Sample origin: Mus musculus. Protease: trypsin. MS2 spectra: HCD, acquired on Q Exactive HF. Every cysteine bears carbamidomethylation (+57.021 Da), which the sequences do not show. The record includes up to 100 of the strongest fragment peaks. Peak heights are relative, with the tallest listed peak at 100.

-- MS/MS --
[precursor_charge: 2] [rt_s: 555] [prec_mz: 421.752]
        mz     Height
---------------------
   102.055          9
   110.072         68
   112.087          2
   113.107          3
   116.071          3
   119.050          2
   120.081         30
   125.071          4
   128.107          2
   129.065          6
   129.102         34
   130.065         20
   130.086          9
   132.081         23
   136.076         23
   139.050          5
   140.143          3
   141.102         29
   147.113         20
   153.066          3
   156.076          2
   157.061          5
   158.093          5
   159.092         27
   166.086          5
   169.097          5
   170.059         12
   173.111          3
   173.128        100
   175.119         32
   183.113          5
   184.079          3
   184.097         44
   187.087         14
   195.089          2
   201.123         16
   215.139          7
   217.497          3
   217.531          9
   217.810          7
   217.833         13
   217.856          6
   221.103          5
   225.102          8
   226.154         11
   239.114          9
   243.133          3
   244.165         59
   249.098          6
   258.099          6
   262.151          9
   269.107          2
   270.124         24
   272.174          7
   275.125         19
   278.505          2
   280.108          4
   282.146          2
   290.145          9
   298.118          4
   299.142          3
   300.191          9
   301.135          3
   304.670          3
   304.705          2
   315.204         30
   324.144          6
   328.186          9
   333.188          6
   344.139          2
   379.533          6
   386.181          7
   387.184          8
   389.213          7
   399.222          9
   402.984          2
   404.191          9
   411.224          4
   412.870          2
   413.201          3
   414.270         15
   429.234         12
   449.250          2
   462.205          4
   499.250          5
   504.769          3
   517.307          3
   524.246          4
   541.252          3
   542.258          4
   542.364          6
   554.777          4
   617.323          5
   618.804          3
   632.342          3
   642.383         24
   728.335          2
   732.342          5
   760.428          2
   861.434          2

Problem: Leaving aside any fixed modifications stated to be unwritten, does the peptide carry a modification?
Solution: Yes, this peptide carries succinylation on K3.

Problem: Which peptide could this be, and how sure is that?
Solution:
1. SLK(succ)VAPK	90%

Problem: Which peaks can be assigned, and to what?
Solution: a2 173.13; y2 244.17; y1-H2O 129.10; y3 315.20; y5 642.38; y1 147.11; b2 201.12; y4 414.27; b3 429.23; y2-H2O 226.15; int. K(succ)VA 399.22; y1-NH3 130.09; b2-H2O 183.11; b3-H2O 411.22